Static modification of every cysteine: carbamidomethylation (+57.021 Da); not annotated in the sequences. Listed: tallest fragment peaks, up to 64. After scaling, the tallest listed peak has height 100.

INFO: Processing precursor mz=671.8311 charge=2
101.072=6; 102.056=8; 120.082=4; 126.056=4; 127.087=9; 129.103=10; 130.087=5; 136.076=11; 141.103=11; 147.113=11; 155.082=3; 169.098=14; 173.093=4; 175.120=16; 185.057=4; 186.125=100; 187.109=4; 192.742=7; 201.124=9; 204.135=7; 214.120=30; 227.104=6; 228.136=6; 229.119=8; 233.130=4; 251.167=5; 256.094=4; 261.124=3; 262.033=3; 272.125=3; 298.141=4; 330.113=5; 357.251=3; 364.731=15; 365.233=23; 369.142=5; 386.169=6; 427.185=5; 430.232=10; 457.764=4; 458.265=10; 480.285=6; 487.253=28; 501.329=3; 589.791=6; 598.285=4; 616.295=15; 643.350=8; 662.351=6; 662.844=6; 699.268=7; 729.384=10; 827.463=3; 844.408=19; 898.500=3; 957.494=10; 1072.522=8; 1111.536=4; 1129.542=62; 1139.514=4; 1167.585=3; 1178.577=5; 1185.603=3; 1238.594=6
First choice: NVGDIDIEGPEGK
Certainty: 0.99
Close rivals: nothing close
Modified residues: none
Molecular formula: C56H91N15O23
Mass error: +4.8 ppm
Explained intensity: 62%
Bonds covered: 10 of 12
Organism: Homo sapiens
Neutral mass: 1341.648 Da
Residues whose order the peaks leave open: N1-V2, P10-E11
Matched peaks: 102.056: E immonium, 127.087: internal-GP-CO, 129.103: y1-H2O, 130.087: y1-NH3, 147.113: y1, 155.082: internal-GP, 186.125: a2, 187.109: y2-NH3, 201.124: internal-DI-CO, 204.135: y2, 214.120: b2, 227.104: internal-PE, 229.119: internal-DI, 272.125: internal-VGD, 369.142: b4-NH3, 386.169: b4, 430.232: y4, 487.253: y5, 598.285: y6-H2O, 616.295: y6, 729.384: y7, 844.408: y8, 957.494: y9, 1072.522: y10, 1111.536: y11-H2O, 1129.542: y11

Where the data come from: The sample was prepared from Homo sapiens. The technique used to fragment the peptides was HCD.